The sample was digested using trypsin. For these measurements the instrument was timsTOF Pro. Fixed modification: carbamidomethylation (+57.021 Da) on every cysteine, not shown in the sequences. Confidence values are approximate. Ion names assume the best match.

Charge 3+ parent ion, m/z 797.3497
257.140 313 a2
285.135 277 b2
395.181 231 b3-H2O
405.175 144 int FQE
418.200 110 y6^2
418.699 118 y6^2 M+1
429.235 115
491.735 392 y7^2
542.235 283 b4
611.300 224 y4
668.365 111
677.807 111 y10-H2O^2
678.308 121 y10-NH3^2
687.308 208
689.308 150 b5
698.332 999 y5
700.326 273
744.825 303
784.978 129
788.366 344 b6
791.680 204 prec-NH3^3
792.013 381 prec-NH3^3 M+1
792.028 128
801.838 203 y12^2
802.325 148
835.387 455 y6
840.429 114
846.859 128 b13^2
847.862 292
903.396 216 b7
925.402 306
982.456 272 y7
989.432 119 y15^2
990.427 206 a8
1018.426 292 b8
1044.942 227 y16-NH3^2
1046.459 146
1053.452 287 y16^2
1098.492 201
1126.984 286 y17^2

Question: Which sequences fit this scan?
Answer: HFQEFVDDQFDFHSYCLR
Match confidence: firm

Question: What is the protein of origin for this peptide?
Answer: Uncharacterized protein (EDS130_LOCUS7582, A0A813WWC6, Adineta ricciae), residues 531 to 548; the same sequence is also encoded elsewhere (other genes: 1).

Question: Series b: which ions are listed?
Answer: b2, b4, b5, b6, b7, b8 and b13.